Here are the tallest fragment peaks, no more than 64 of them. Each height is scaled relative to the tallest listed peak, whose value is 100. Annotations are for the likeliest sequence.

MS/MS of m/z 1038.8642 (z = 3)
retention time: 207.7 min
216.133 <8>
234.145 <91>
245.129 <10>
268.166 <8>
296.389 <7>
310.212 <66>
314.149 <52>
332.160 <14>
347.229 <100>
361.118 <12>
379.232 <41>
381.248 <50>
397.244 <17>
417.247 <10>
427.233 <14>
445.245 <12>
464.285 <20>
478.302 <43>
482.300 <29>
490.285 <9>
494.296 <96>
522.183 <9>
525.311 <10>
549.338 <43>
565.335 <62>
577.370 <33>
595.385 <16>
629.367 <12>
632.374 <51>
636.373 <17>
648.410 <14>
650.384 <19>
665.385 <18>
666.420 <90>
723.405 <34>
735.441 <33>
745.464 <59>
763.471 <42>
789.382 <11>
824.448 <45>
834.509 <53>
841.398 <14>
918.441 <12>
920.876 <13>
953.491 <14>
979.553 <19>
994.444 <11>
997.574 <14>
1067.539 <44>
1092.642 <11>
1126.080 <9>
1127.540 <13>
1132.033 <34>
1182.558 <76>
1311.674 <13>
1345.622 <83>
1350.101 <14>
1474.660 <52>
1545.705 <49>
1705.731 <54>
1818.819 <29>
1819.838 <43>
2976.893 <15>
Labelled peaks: y2 at 234.145, y3 at 347.229, y4 at 494.296, y5 at 565.335, y6 at 636.373, y7 at 723.405, y8 at 824.448, y9 at 953.491, y10 at 1067.539, y11 at 1182.558, y12 at 1345.622, y13 at 1474.660, y14 at 1545.705, y15 at 1705.731, y16 at 1818.819, y20²⁺ at 1132.033, b4 at 397.244, y2-H2O at 216.133, b4-H2O at 379.232, b5-H2O at 478.302, b6-H2O at 549.338, b7-H2O at 650.384, b8-H2O at 763.471, b9-H2O at 834.509, int(PF) at 245.129, int(VPL) at 310.212, int(PFS-H2O) at 314.149, int(PFS) at 332.160, int(C(+57.02)AE) at 361.118, int(PLVA) at 381.248, int(PFSI) at 445.245, int(PLVAT) at 482.300, int(EYDN) at 522.183, int(PLVATL) at 595.385, y16+i at 1819.838
Leading candidate: SVPLVATLAPFSILC(+57.02)AEYDNETSAAFLSK
Confidence: 99%
Alternative assignments: n/a
PTMs: carbamidomethylation on C15
Chemical formula: C141H220N32O45S
Monoisotopic mass: 3113.5631 Da
Error: +2.5 ppm
Explained intensity: 72%
Backbone bonds with an ion: 17 of 28
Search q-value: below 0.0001
Protein: Ubiquitin thioesterase otubain-like (otub-1, Q9XVR6)
Residues: 40-68
Species: Caenorhabditis elegans
Order not shown by the fragments: S1-L4, V5-A9, P10-I13, S28-K29

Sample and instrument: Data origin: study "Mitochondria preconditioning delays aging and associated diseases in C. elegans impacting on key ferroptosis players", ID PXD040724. The biological source of the sample is Caenorhabditis elegans. Sample conditions: material: whole worms; extract: tryptic digest of worm lysate. Enzyme: trypsin. The peptides were measured on Q Exactive.